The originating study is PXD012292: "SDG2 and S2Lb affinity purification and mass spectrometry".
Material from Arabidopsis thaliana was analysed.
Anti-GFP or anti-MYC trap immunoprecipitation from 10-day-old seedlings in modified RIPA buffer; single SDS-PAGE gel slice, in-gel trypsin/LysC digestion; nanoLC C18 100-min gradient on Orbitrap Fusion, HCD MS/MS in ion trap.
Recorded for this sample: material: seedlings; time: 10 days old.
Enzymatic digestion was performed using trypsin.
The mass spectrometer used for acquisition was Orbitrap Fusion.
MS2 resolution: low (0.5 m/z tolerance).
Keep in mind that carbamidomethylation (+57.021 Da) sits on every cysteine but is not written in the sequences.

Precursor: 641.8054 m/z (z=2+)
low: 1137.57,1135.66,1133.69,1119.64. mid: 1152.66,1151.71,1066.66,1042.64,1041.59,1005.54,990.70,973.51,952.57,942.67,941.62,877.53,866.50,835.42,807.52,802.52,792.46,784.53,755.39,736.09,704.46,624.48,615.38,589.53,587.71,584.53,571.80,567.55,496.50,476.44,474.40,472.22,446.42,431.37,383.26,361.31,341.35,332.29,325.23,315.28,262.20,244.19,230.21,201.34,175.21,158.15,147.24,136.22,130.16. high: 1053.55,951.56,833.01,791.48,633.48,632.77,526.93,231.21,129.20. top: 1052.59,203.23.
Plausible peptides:
#1 MVTCSDDLTLK, almost certain
PTMs: only the fixed ones
Calculated monoisotopic mass: 1281.5945 Da
Precursor mass error: +1.4 ppm
Matched intensity: 59%
Bonds covered: 9 of 10
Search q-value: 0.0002
Neutral mass: 1281.596 Da
Order not fixed by the main ion series: T9-L10
Fragment assignments:
y1: 147.24
y3: 361.31
y4: 474.40
y5: 589.53
y6: 704.46
y7: 791.48
y8: 951.56
y8(2+): 476.44
y9: 1052.59
y9(2+): 526.93
y10: 1151.71
b2: 231.21
b3: 332.29
y1-H2O: 129.20
y10-H2O: 1133.69
y10-H2O(2+): 567.55
b3-NH3: 315.28
b9-H2O: 1005.54
b10-NH3: 1119.64
a2: 203.23
p-H2O(2+): 632.77
y7 13C: 792.46
y8 13C: 952.57
y9 13C: 1053.55
y10 13C: 1152.66